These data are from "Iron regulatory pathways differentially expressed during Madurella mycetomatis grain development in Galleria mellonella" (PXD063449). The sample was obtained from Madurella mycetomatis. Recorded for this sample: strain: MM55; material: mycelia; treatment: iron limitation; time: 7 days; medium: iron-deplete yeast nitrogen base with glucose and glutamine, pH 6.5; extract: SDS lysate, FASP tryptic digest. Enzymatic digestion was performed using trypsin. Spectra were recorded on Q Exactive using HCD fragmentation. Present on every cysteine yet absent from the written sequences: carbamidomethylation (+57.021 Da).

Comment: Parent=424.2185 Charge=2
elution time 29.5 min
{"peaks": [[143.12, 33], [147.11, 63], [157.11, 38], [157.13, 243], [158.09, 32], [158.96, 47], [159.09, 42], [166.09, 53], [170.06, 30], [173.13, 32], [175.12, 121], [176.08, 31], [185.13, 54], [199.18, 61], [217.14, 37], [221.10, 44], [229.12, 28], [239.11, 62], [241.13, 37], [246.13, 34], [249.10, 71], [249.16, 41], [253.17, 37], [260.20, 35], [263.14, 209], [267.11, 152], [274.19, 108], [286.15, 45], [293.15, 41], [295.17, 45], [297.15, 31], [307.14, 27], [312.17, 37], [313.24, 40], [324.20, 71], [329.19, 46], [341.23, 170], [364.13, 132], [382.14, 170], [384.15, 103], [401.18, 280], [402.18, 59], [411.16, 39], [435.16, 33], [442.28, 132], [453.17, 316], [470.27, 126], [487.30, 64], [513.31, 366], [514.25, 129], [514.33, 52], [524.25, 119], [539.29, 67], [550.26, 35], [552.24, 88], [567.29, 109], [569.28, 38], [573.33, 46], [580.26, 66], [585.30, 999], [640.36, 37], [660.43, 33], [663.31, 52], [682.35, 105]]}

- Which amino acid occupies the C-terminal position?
  Phenylalanine, i.e. F.

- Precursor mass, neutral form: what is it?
  That works out to 846.422 Da: (m/z − 1.00728) × 2.

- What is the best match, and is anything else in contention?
  1. AIREDPF - 90%

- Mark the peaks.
  166.09 = y1 | 263.14 = y2 | 663.31 = y5 | 185.13 = b2 | 341.23 = b3 | 470.27 = b4 | 585.30 = b5 | 293.15 = b5++ | 682.35 = b6 | 324.20 = b3-NH3 | 567.29 = b5-H2O | 157.13 = a2 | 313.24 = a3 | 442.28 = a4 | 401.18 = int RED

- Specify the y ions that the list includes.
  y1, y2 and y5.

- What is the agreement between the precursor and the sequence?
  Error in ppm: -1.3 (calculated m/z 424.2191).

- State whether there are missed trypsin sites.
  The sequence shows 1: after R3.